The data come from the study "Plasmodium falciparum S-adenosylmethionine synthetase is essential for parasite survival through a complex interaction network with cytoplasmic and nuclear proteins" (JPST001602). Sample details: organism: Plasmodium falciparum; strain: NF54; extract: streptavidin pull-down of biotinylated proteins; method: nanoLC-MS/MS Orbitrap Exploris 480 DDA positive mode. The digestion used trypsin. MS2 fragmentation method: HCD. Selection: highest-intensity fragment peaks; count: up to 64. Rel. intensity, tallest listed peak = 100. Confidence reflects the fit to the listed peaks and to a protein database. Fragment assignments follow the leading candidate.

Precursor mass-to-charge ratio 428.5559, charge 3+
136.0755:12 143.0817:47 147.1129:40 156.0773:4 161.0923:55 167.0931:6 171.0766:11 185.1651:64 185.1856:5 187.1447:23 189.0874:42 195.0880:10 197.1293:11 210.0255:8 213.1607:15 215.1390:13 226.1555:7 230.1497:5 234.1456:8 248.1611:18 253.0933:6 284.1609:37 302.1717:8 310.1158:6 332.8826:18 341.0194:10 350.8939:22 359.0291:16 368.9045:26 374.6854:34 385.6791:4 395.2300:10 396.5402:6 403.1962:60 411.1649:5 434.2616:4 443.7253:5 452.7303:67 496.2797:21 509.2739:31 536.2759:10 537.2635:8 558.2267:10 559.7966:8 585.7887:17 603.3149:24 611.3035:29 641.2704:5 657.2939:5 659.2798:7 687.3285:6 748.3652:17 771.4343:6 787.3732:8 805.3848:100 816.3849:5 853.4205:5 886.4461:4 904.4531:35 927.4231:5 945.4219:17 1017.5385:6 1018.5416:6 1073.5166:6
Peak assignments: 147.11 [y1 +K]; 395.23 [y3 +TF]; 816.38 [y6 +EYE]; 945.42 [y7 +E]; 1073.52 [y8 +K]; 537.26 [y8^2]; 585.79 [y9^2 +P]; 136.08 [imm(Y)]
Peptide: IPKEEYETFK
Est. probability: 85%
Next best: anything else 15%
Formula: C60H90N12O19; Monoisotopic mass: 1282.6445 Da; Precursor error: +1.1 ppm; Explained intensity: 10%; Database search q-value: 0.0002; Precursor neutral mass: 1282.646 Da